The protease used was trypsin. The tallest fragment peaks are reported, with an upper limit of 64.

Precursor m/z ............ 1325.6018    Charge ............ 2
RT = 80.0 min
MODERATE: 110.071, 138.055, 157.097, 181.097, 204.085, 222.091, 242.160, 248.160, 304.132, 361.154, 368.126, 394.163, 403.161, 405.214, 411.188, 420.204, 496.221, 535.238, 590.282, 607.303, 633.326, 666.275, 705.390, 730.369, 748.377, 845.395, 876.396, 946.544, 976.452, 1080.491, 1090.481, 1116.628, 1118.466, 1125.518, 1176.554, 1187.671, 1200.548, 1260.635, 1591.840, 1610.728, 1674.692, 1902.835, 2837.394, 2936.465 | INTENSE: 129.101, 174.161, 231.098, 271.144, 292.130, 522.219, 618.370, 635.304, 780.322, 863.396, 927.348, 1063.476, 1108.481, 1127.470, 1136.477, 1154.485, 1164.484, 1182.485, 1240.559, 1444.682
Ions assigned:
y2 +TK 248.160
y4 +GD 420.204
y5 +D 535.238
y6 +M 666.275
y7 +N 780.322
y8 +M(+15.99) 927.348
y10 +SL 1127.470
y11 +L 1240.559
y15 1674.692
y17 +DI 1902.835
b2 +TE 231.098
b3 +Y 394.163
b4 +Q 522.219
b5 +L 635.304
b6 +L 748.377
b14 1610.728
y1-H2O 129.101
y10-CH4SO 1063.476
y11-CH4SO 1176.554
b6-H2O 730.369
b7-H2O 845.395
internal-YQL 405.214
Assignment: TEYQLLDIDDGFLSLM(+15.99)NMDGDTK
Match probability: 0.99
PTMs: oxidation on M16
Elemental formula: C113H176N26O43S2
Calculated monoisotopic mass: 2649.1826 Da
Mass error: +2.4 ppm
Intensity explained: 39%
Precursor neutral mass: 2649.189 Da
Order not shown by the fragments: T1-E2, D7-I8, D9-F12, G20-D21, T22-K23
Probably mixed in: GVM(+15.99)GYTEDAVVSSDFLGDTHSSIFDAAAGIQLSPQFVK [z=3] - b2 157.097, b3 304.132, b4 361.154, y6 705.390, y11 1187.671, y15 1591.840